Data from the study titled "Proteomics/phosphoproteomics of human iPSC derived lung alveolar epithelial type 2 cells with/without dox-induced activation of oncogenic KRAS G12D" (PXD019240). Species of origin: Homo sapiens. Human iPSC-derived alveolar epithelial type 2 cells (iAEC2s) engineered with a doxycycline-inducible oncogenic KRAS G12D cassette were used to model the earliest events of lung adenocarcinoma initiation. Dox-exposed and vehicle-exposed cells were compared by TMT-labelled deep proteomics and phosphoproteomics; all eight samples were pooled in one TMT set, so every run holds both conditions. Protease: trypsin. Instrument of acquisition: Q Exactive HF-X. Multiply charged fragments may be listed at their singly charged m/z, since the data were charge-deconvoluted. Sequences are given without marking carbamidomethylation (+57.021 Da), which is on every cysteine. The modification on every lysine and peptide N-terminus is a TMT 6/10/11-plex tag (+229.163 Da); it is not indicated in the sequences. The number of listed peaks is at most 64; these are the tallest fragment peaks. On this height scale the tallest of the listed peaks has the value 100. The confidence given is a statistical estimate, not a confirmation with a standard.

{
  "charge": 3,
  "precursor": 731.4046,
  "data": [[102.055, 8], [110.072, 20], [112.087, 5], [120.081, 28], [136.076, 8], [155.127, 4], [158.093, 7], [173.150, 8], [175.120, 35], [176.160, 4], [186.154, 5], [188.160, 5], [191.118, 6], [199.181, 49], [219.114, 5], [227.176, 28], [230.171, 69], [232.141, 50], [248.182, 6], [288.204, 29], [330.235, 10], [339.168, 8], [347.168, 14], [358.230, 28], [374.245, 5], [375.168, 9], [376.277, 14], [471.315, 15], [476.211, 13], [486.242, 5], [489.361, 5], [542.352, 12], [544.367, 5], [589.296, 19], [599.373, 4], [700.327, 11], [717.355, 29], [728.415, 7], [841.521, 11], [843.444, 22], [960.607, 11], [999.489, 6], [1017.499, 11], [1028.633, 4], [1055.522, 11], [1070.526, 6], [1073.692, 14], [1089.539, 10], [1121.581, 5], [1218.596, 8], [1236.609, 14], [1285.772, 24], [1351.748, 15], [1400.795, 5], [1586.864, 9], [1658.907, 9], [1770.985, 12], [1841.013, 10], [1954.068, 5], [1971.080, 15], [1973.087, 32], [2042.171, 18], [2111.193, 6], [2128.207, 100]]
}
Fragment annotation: 102.055: imm(E), 112.087: imm(R-NH3), 158.093: y1-NH3, 175.120: y1, 230.171: whole tag, 288.204: y2, 330.235: a1, 358.230: b1, 471.315: b2, 542.352: b3, 599.373: b4, 728.415: b5, 843.444: b6, 960.607: y6, 1055.522: b8-CH4SO, 1073.692: y7, 1285.772: y9-CH4SO, 1400.795: y10-CH4SO, 1586.864: y12-CH4SO, 1770.985: y14-CH4SO, 1841.013: b13-CH4SO
Putative IDs:
  QLAGEDM[Oxidation]EISVKELR, 99%
Mods: oxidation on M7; Elemental formula: C88[13C]8H164N22[15N]2O31S; Share of listed intensity explained: 35%; Cleavages seen: 10 of 14; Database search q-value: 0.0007; Protein match: Calpain-1 catalytic subunit (CAPN1, P07384); Residues: 553-567; Species: Homo sapiens; Measured neutral mass: 2191.192 Da; Order not shown by the fragments: M7-E8, S10-E13